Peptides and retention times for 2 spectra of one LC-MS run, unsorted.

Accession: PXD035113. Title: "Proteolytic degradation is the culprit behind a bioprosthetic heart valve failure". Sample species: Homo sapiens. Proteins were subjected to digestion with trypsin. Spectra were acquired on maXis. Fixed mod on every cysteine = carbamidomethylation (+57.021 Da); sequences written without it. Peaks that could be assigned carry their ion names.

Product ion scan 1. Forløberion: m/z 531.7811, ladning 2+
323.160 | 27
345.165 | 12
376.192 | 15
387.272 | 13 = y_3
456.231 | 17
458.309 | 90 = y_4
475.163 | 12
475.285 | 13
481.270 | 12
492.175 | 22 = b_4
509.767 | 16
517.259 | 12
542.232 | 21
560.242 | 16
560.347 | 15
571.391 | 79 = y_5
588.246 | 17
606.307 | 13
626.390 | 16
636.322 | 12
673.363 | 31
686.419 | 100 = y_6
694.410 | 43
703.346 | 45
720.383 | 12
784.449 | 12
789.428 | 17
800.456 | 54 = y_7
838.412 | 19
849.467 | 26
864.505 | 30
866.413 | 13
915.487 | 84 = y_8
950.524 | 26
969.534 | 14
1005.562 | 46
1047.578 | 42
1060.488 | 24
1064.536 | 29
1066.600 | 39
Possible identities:
- FDNDIALVR (prob. 0.99)
Recorded at 24.7 min

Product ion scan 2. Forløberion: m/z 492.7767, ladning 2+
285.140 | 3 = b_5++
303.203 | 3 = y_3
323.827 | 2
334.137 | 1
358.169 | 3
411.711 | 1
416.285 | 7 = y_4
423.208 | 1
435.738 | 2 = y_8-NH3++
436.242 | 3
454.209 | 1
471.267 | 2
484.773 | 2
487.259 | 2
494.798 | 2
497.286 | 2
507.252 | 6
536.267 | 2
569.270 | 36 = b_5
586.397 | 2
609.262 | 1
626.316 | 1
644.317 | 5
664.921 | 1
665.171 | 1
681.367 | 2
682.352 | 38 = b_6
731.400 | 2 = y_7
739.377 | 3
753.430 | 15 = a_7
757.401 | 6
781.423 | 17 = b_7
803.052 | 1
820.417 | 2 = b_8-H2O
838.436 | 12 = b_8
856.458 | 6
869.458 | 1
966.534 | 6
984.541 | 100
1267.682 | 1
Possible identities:
- PRAEDLVGK (prob. 0.98)
Recorded at 9.6 min